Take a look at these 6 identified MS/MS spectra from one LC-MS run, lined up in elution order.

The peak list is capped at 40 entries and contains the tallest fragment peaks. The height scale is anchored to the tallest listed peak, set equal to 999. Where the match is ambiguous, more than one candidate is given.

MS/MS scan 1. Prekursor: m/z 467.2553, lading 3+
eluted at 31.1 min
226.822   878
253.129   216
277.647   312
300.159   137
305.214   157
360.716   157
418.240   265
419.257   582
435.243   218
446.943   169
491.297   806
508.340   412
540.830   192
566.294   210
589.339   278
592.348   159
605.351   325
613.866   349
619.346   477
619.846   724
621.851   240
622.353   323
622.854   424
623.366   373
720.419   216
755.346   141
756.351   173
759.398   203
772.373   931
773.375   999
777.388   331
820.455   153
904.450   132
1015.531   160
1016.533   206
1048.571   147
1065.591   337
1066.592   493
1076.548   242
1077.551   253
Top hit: [TMTpro]-NM[Oxidation]NPDGK[TMTpro]
Assignment confidence: almost certain, 99%
Theoretical neutral mass: 1398.7422 Da
Share of listed intensity explained: 20%
Bond coverage: 5 of 6
Assigned peaks: 305.21 [intact tag], 360.72 [y4^2+], 419.26 [b1], 508.34 [y2], 566.29 [b2], 605.35 [y3-H2O], 623.37 [y3], 720.42 [y4], 777.39 [b4]

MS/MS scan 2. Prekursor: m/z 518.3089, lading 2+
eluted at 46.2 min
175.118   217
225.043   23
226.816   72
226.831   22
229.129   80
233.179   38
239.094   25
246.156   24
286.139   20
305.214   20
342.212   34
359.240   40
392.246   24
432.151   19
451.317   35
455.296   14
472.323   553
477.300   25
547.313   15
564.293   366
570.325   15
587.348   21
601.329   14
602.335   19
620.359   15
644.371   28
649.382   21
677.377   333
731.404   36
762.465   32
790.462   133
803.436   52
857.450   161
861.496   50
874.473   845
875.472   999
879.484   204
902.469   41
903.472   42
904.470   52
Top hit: [TMTpro]-SGDLLAR
Assignment confidence: almost certain, 99%
Theoretical neutral mass: 1034.6045 Da
Share of listed intensity explained: 42%
Bond coverage: 6 of 6
Assigned peaks: 175.12 [y1], 229.13 [y2-NH3], 246.16 [y2], 286.14 [internal GDL], 305.21 [intact tag], 342.21 [y3-NH3], 359.24 [y3], 392.25 [b1], 455.30 [y4-NH3], 472.32 [y4], 564.29 [b3], 570.33 [y5-NH3], 587.35 [y5], 644.37 [y6], 649.38 [a4], 677.38 [b4], 762.47 [a5], 790.46 [b5], 861.50 [b6]

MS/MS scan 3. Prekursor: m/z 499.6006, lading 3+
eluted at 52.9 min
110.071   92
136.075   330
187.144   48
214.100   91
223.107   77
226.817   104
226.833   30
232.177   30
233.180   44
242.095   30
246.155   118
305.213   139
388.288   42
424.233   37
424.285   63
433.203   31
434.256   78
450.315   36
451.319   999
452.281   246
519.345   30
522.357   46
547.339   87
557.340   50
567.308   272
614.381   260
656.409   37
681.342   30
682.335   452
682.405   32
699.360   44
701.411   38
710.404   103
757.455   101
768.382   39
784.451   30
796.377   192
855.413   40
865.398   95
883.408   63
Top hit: [TMTpro]-FDDNSYK[TMTpro]
Assignment confidence: almost certain, 99%
Theoretical neutral mass: 1495.7804 Da
Share of listed intensity explained: 69%
Bond coverage: 6 of 6
Assigned peaks: 136.08 [immonium Y], 305.21 [intact tag], 424.29 [a1], 451.32 [y1], 452.28 [b1], 567.31 [b2], 614.38 [y2], 682.34 [b3], 701.41 [y3], 768.38 [a4], 796.38 [b4], 855.41 [a5], 865.40 [b5-H2O], 883.41 [b5]

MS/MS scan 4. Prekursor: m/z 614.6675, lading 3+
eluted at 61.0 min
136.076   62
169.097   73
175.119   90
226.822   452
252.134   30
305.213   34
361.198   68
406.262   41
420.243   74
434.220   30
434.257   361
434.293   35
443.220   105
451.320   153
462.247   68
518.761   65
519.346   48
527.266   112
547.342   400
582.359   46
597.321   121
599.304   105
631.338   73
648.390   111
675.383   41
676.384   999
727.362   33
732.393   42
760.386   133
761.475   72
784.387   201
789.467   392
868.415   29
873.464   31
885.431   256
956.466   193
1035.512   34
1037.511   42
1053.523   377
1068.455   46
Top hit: [TMTpro]-ELELPATGQHTWR
Assignment confidence: almost certain, 99%
Theoretical neutral mass: 1840.9756 Da
Share of listed intensity explained: 74%
Bond coverage: 12 of 12
Assigned peaks: 169.10 [internal PA], 175.12 [y1], 305.21 [intact tag], 361.20 [y2], 406.26 [a1], 434.26 [b1], 443.22 [y7^2+], 462.25 [y3], 519.35 [a2], 527.27 [y9^2+], 547.34 [b2], 599.30 [y4], 648.39 [a3], 676.38 [b3], 727.36 [y5], 732.39 [b11-H2O^2+], 761.48 [a4], 784.39 [y6], 789.47 [b4], 885.43 [y7], 956.47 [y8], 1035.51 [y9-H2O], 1053.52 [y9]

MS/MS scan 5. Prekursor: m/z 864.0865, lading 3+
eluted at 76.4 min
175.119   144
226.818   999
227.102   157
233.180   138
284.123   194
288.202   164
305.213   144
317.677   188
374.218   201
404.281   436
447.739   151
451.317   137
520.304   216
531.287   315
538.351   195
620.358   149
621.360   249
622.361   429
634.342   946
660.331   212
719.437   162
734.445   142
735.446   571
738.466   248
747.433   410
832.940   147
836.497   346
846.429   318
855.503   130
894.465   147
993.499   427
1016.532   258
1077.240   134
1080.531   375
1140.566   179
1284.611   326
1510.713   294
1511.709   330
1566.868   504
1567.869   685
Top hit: [TMTpro]-TNNLM[Oxidation]ADPEGSFFSVEGGEIR
Assignment confidence: almost certain, 99%
Theoretical neutral mass: 2589.2342 Da
Share of listed intensity explained: 47%
Bond coverage: 13 of 20
Assigned peaks: 175.12 [y1], 284.12 [internal ADP], 288.20 [y2], 305.21 [intact tag], 520.30 [b2], 531.29 [y5], 634.34 [b3], 660.33 [y6], 719.44 [a4], 747.43 [b4], 846.43 [y8], 894.47 [b5], 993.50 [y9], 1016.53 [b7-CH4SO], 1080.53 [b7], 1140.57 [y10], 1284.61 [y12], 1510.71 [y14], 1511.71 [y14 isotope]

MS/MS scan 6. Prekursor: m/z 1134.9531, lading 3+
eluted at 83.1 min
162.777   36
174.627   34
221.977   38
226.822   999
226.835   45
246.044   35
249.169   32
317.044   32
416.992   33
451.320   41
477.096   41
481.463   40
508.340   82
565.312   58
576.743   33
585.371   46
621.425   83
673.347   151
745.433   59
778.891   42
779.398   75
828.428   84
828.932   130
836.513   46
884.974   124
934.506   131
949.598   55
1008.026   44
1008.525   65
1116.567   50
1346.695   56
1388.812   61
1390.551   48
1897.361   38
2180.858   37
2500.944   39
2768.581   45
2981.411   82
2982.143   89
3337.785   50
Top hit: [TMTpro]-DEVRPIDTDPNVLVM[Oxidation]PADGVISQLGK[TMTpro]
Assignment confidence: highly likely, 90%
Theoretical neutral mass: 3401.8362 Da
Share of listed intensity explained: 38%
Bond coverage: 12 of 25
Assigned peaks: 451.32 [y1], 508.34 [y2], 565.31 [b7^2+], 621.43 [y3], 673.35 [b9^2+], 778.89 [b11^2+], 779.40 [b11^2+ isotope], 828.43 [b12^2+], 828.93 [b12^2+ isotope], 836.51 [y5], 884.97 [b13^2+], 934.51 [b14^2+], 949.60 [y6], 1008.03 [b15^2+], 1008.53 [b15^2+ isotope], 1388.81 [y11]

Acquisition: Digestion was done with trypsin. Spectra were acquired on Orbitrap Fusion Lumos.